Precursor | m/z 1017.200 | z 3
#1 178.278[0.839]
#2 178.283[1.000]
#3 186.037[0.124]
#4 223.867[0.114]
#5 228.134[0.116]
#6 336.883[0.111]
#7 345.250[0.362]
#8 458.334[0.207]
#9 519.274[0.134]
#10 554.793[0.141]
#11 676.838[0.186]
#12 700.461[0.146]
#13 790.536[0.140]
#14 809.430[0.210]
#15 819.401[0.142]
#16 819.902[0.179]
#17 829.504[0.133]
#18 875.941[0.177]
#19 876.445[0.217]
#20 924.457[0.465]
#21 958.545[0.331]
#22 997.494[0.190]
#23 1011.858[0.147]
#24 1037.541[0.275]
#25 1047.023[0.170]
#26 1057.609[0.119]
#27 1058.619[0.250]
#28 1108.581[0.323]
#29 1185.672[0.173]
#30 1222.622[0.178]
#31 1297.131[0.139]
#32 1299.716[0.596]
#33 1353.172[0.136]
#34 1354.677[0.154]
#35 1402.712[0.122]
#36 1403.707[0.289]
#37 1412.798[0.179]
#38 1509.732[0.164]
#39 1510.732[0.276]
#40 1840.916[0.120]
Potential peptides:
- RYASALFDIANESAQLNQVEEELIVVK | 99%
PTMs: none; Calculated monoisotopic mass: 3048.5768 Da; Protein match: ATP synthase subunit delta (atpH, P37811); Protein positions: 9-35; Protein's organism: Bacillus subtilis; Order not shown by the fragments: R1-F7, E12-A14, E22-L23, V26-K27
Fragment assignments:
#1 178.278[0.839] [?]
#2 178.283[1.000] [?]
#3 186.037[0.124] [?]
#4 223.867[0.114] [?]
#5 228.134[0.116] [internal LN]
#6 336.883[0.111] [?]
#7 345.250[0.362] [y3]
#8 458.334[0.207] [y4]
#9 519.274[0.134] [b9^2]
#10 554.793[0.141] [b10^2]
#11 676.838[0.186] [?]
#12 700.461[0.146] [y6]
#13 790.536[0.140] [?]
#14 809.430[0.210] [b7]
#15 819.401[0.142] [b15^2]
#16 819.902[0.179] [b15^2 iso1]
#17 829.504[0.133] [y7]
#18 875.941[0.177] [b16^2]
#19 876.445[0.217] [b16^2 iso1]
#20 924.457[0.465] [b8]
#21 958.545[0.331] [y8]
#22 997.494[0.190] [?]
#23 1011.858[0.147] [?]
#24 1037.541[0.275] [b9]
#25 1047.023[0.170] [?]
#26 1057.609[0.119] [y9]
#27 1058.619[0.250] [?]
#28 1108.581[0.323] [b10]
#29 1185.672[0.173] [y10]
#30 1222.622[0.178] [b11]
#31 1297.131[0.139] [?]
#32 1299.716[0.596] [y11]
#33 1353.172[0.136] [b24^2]
#34 1354.677[0.154] [?]
#35 1402.712[0.122] [b25^2]
#36 1403.707[0.289] [?]
#37 1412.798[0.179] [y12]
#38 1509.732[0.164] [b14]
#39 1510.732[0.276] [b14 iso1]
#40 1840.916[0.120] [?]

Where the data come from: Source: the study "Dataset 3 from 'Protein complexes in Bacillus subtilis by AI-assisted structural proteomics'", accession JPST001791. The sample derives from Bacillus subtilis subsp. subtilis str. 168. Cleavage enzyme: trypsin. The spectra were recorded on Orbitrap Fusion Lumos.